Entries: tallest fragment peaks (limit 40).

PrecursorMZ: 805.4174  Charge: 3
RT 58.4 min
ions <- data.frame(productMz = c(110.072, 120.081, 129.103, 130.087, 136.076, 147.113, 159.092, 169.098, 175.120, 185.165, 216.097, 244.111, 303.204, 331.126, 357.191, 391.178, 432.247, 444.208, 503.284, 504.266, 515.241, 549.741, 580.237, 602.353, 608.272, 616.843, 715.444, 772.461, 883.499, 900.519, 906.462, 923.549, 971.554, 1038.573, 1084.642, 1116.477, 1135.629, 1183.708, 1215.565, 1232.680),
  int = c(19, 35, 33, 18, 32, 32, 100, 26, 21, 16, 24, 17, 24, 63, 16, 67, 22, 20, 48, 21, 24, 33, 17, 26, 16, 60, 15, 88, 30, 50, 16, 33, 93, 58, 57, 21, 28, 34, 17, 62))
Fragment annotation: [(175.12, "y1+"), (923.55, "y8+"), (1038.57, "y9+"), (1135.63, "y10+"), (1232.68, "y11+"), (616.84, "y11++"), (906.46, "y16++"), (391.18, "b3+"), (504.27, "b4+"), (357.19, "int GWI"), (110.07, "imm H"), (120.08, "imm F"), (136.08, "imm Y"), (159.09, "imm W")]
What it could be:
1) FGWIVPAYTM(ox)PPDAQHVTVLR [85%]
Modifications: oxidation on M10
Backbone bonds with an ion: 8 of 20
Measured neutral mass: 2413.230 Da

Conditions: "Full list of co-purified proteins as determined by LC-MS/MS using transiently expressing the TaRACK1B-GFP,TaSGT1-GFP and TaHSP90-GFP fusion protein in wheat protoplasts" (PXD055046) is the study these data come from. Source species: Triticum aestivum. Experimental condition: material: protoplasts; genotype: transient expression of TaSGT1-GFP; treatment: bait TaSGT1-GFP; time: 16 h after transfection; extract: immunoprecipitation eluate. Digestion of the proteins employed trypsin. Which fragmentation method? HCD.